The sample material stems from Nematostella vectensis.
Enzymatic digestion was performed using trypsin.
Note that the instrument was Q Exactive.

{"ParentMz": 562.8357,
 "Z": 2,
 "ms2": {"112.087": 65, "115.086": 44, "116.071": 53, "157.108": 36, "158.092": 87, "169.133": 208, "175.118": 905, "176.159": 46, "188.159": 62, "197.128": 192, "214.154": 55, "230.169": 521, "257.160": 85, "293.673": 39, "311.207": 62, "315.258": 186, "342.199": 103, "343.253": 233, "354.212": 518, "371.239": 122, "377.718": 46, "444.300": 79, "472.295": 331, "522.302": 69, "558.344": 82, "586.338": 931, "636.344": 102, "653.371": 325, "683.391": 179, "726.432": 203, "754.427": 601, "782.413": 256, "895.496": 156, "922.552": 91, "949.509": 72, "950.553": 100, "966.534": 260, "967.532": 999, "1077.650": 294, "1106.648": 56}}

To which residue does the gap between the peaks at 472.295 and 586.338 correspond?
For a gap of 114.043, the match is asparagine (N), with residue mass 114.043.

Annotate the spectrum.
y1 +R (175.12); y3 +PV (371.24); y6 +NPA (653.37); y7 +E (782.41); b1 +[TMT6plex]-L (343.25); b2 +E (472.30); b3 +N (586.34); b4 +P (683.39); b5 +A (754.43); b7 +PV (950.55); y1-H2O (157.11); y1-NH3 (158.09); y2-NH3 (257.16); y3-NH3 (354.21); y5-NH3 (522.30); y6-NH3 (636.34); a1 (315.26); a2 (444.30); a3 (558.34); a5 (726.43); a7 (922.55); int. PV-CO (169.13); int. PV (197.13); imm. R-NH3 (112.09); cleaved tag (230.17)

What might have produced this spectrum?
[TMT6plex]-LENPAPVR (confidence 0.99)

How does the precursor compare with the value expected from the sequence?
The m/z calculates to 562.8349, so the error is +1.4 ppm.

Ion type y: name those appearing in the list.
y1, y3, y6 and y7.

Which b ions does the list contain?
b1, b2, b3, b4, b5 and b7.